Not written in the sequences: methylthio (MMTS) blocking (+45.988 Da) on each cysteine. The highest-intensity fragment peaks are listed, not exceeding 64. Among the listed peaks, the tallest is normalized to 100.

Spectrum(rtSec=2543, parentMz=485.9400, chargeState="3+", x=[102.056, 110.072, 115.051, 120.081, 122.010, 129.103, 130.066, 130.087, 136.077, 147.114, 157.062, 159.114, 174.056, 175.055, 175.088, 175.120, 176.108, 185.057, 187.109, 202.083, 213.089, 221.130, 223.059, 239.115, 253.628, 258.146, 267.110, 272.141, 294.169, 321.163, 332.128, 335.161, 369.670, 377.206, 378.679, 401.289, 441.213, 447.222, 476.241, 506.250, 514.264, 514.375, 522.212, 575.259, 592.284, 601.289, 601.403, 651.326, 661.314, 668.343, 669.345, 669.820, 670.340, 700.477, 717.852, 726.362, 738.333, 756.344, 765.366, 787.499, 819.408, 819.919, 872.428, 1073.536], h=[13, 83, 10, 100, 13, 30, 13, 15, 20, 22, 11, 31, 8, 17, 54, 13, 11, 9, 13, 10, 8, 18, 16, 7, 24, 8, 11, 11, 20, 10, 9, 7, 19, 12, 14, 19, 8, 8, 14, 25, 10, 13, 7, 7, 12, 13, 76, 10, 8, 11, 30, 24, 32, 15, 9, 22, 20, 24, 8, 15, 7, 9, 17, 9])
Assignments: {"immonium E": 102.06, "y1": 175.12, "y3": 401.29, "y4": 514.38, "y5": 601.40, "b5-18": 651.33, "b5": 669.35, "y6": 787.50}
First choice: KPEQWWSILIR
Match confidence: good
Modifications: none | Cleavages seen: 5 of 10 | From protein: Uncharacterized protein YMR130W (YMR130W, Q04223) | Protein positions: 84-94 | Protein's organism: Saccharomyces cerevisiae | Peptide ends: one end was not made by the enzyme | Order taken from the database: K1-W5

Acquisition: Organism(s): Saccharomyces cerevisiae. Experimental condition: material: mitochondria; method: Orbitrap Exploris 480, DDA positive mode. The protein sample was treated with trypsin for digestion.